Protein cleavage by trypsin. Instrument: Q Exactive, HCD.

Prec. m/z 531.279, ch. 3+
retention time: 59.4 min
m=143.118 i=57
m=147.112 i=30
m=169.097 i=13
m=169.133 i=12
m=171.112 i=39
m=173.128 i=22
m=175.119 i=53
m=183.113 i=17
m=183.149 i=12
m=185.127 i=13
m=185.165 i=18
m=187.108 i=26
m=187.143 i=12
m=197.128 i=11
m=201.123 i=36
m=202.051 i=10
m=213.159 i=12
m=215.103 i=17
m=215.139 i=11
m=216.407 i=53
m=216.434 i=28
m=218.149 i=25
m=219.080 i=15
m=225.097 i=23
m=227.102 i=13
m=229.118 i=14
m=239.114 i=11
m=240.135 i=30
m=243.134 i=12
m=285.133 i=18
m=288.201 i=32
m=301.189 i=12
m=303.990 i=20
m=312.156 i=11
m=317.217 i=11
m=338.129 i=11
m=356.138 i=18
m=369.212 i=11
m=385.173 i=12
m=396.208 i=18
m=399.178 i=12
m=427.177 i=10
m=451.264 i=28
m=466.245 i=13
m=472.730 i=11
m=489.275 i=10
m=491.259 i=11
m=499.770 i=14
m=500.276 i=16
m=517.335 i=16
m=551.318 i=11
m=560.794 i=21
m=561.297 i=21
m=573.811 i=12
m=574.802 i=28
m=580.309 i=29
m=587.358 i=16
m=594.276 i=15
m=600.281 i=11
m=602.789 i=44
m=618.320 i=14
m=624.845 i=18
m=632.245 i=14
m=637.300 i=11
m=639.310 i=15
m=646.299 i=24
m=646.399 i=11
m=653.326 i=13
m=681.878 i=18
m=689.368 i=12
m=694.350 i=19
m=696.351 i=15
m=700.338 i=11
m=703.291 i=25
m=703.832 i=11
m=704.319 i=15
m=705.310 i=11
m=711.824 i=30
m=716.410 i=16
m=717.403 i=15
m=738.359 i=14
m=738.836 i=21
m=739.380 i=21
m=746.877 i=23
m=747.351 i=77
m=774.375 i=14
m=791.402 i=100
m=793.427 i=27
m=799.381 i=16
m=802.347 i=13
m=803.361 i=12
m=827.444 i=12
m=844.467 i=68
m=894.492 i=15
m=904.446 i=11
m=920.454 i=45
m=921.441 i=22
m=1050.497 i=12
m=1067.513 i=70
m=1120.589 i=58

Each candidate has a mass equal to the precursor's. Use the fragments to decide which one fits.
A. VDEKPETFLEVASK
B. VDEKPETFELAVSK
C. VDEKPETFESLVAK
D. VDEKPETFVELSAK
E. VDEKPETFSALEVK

C, which is VDEKPETFESLVAK. Count of matched b and y ions: 9 for A, 10 for B, 12 for C, 10 for D and 9 for E.

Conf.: 0.99
Peak assignments: y1 (147.11); y2 (218.15); y3 (317.22); y5 (517.34); y8 (894.49); y10 (1120.59); y10^2 (560.79); y11^2 (624.85); y12^2 (689.37); y13^2 (746.88); b2 (215.10); b7 (799.38); y2-NH3 (201.12); y13-NH3^2 (738.36); a2 (187.11); y10^2+i (561.30)
Another precursor seems to contribute: VAMSHFEPNEYIR (3+), giving b2 (171.11); y1 (175.12); y2 (288.20); y3 (451.26); y4 (580.31); y5 (694.35); y6 (791.40); y8 (1067.51)